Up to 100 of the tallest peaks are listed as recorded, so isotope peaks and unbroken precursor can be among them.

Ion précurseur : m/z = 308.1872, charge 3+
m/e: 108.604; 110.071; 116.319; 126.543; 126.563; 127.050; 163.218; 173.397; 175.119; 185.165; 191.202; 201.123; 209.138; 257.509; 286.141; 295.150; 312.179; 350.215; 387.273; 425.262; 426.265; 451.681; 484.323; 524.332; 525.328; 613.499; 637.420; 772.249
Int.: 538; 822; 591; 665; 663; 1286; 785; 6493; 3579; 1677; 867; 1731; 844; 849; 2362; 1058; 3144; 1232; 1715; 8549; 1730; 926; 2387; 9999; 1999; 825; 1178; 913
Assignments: 524.332 -> y4; 425.262 -> y3; 175.119 -> y1; 312.179 -> y2; 286.141 -> b3; 426.265 -> y3 13C; 637.420 -> y5; 295.150 -> y2-NH3; 110.071 -> immonium H
Sequences that fit:
* LGDIVLHR (99%)
Calculated monoisotopic mass: 921.5396 Da
Error: +0.2 ppm
Bonds covered: 5 of 7
Protein: VWFA domain-containing protein (FEAC_18880, A0A0D8FTX2)
Protein's organism: Ferrimicrobium acidiphilum
Residues the ladder does not order: L1-D3

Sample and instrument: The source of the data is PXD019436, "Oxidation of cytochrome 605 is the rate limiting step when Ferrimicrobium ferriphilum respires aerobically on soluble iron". The sample was obtained from Ferrimicrobium acidiphilum DSM 19497. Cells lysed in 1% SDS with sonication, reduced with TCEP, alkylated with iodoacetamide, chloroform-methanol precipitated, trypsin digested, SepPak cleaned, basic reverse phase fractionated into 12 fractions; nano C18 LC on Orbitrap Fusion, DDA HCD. The sample: run type: fraction series; strain: DSM 19497; material: cells; fraction: basic reverse phase fraction 09. enzyme=trypsin. Instrument: Orbitrap Fusion (fragmentation by HCD).